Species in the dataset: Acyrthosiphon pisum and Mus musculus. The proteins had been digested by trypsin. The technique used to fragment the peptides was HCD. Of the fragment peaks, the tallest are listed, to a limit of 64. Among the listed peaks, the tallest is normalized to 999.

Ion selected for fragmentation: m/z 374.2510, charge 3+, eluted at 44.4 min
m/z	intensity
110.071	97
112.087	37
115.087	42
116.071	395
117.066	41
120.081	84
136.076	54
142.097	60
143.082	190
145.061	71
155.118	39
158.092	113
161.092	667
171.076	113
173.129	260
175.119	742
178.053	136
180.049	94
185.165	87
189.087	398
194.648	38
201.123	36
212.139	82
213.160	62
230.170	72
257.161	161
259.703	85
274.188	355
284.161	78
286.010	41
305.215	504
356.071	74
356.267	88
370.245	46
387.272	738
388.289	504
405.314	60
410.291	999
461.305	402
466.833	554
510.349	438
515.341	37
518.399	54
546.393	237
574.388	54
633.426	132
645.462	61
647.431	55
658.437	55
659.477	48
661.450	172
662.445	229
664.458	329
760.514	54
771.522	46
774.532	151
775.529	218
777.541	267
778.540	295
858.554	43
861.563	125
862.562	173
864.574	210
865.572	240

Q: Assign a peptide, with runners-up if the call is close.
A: TSIK[TMTpro]IVR
ID confidence: very high

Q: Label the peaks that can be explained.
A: 112.087 R-NH3 immonium; 158.092 y1-NH3+; 161.092 a2+; 171.076 b2-H2O+; 173.129 int(SI-CO); 175.119 y1+; 185.165 int(IV-CO); 189.087 b2+; 201.123 int(SI); 213.160 int(IV); 257.161 y2-NH3+; 274.188 y2+; 284.161 b3-H2O+; 305.215 tag ion; 370.245 y3-NH3+; 387.272 y3+; 410.291 y4++; 466.833 y5++; 510.349 y6++; 518.399 int(IK[TMTpro]-CO); 546.393 int(IK[TMTpro]); 633.426 int(SIK[TMTpro]); 645.462 int(K[TMTpro]IV); 659.477 int(IK[TMTpro]I)

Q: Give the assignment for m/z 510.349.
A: m/z 510.349: y6++, the last 6 residues (SIKIVR), charge 2+.

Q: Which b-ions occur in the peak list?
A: b2.